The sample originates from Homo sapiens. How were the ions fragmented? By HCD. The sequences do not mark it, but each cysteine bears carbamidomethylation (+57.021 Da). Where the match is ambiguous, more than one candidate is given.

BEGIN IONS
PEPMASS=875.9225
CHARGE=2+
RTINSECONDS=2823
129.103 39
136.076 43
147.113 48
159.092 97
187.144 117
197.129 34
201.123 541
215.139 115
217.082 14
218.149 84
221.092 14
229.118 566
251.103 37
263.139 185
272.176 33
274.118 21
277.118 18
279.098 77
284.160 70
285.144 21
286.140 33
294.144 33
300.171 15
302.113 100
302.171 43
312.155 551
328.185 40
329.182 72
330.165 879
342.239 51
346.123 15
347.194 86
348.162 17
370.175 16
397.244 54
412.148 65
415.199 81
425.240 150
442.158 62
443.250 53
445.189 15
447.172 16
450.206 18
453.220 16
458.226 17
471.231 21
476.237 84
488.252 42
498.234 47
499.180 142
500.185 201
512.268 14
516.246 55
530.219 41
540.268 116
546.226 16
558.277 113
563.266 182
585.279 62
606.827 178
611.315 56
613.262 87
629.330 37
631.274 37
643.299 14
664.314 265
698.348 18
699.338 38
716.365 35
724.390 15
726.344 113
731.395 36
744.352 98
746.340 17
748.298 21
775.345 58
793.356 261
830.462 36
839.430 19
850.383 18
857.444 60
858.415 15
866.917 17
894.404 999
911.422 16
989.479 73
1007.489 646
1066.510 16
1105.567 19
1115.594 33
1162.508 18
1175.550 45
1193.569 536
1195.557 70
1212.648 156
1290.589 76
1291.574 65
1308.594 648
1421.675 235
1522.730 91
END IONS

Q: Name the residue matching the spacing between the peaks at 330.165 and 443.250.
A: The gap comes to 113.085. The residue that fits is leucine or isoleucine (L/I), residue mass 113.084.

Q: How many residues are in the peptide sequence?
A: Its length is 15 residues.

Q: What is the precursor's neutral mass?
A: Using (m/z − 1.00728) × 2, the mass is 1749.830 Da.

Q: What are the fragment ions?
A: 147.113 y1 +K; 218.149 y2 +A; 347.194 y3 +E; 476.237 y4 +E; 563.266 y5 +S; 664.314 y6 +T; 793.356 y7 +E; 894.404 y8 +T; 1007.489 y9 +L; 1193.569 y10 +W; 1308.594 y11 +D; 1421.675 y12 +L; 1522.730 y13 +T; 229.118 b2 +DL; 330.165 b3 +T; 443.250 b4 +L; 558.277 b5 +D; 744.352 b6 +W; 857.444 b7 +L; 129.103 y1-H2O; 329.182 y3-H2O; 458.226 y4-H2O; 775.345 y7-H2O; 989.479 y9-H2O; 1175.550 y10-H2O; 1290.589 y11-H2O; 1291.574 y11-NH3; 312.155 b3-H2O; 425.240 b4-H2O; 540.268 b5-H2O; 726.344 b6-H2O; 839.430 b7-H2O; 201.123 a2; 302.171 a3; 716.365 a6; 866.917 precursor-H2O++; 187.144 int(LT-CO); 197.129 int(LT-H2O); 215.139 int(LT); 217.082 int(SE); 272.176 int(WL-CO); 274.118 int(DW-CO); 300.171 int(WL); 302.113 int(DW); 346.123 int(SEE); 415.199 int(LDW); 447.172 int(ETSE); 516.246 int(TLDW); 159.092 imm(W)

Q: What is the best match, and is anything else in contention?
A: DLTLDWLTETSEEAK, probability 99%

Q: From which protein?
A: Nuclear autoantigenic sperm protein (NASP, P49321), residues 200 to 214.